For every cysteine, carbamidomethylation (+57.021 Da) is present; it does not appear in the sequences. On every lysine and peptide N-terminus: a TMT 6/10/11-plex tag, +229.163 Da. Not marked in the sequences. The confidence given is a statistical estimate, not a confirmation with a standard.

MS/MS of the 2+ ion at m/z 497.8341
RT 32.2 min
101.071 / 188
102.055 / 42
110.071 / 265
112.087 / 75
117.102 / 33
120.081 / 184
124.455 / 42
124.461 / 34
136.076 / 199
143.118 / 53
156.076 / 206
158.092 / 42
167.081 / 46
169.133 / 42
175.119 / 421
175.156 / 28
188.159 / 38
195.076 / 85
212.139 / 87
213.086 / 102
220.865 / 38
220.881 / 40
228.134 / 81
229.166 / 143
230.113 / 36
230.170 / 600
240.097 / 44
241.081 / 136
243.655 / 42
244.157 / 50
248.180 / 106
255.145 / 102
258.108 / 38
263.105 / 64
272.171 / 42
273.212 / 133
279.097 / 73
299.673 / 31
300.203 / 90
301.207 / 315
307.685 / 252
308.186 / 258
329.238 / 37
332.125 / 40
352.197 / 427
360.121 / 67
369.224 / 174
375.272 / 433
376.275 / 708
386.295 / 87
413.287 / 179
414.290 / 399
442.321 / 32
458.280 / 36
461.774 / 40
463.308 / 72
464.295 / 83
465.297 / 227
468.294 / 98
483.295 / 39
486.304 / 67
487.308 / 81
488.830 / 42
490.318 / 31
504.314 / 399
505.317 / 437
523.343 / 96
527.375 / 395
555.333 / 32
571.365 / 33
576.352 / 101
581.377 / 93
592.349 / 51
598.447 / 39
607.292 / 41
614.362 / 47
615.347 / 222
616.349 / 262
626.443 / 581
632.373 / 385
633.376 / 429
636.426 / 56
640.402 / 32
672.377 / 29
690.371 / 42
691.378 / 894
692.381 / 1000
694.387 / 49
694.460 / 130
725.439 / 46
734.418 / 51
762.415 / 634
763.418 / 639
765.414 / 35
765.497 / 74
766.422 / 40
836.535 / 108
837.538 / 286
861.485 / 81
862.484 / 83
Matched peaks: y1 +R (175.119), y2 +P (272.171), y3 +P (369.224), y4 +V (468.294), y5 +I (581.377), y6 +L (694.460), b1 +A (301.207), b2 +L (414.290), b3 +I (527.375), b4 +V (626.443), y1-NH3 (158.092), y2-NH3 (255.145), y3-NH3 (352.197), a1 (273.212), a2 (386.295), a4 (598.447), prec-H2O++ (488.830), immonium R-NH3 (112.087), cleaved tag (230.170)
Likeliest peptide: ALIVPPR
How sure: firm
Other possibilities: nothing close
PTMs: only the fixed ones | Elemental formula: C44[13C]4H84N11[15N]O10 | Theoretical neutral mass: 993.6538 Da | Intensity explained: 26% | Cleavages seen: 6 of 6 | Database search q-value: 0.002 | Species: Oceanidesulfovibrio marinus | Neutral mass: 993.654 Da | Specificity: one end was not made by the enzyme | Stretches of unproven order: none

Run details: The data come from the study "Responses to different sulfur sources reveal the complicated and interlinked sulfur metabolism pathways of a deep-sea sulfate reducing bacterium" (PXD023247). The sample was sourced from Oceanidesulfovibrio marinus. Digestion enzyme: trypsin. Which instrument and fragmentation? Q Exactive Plus and HCD.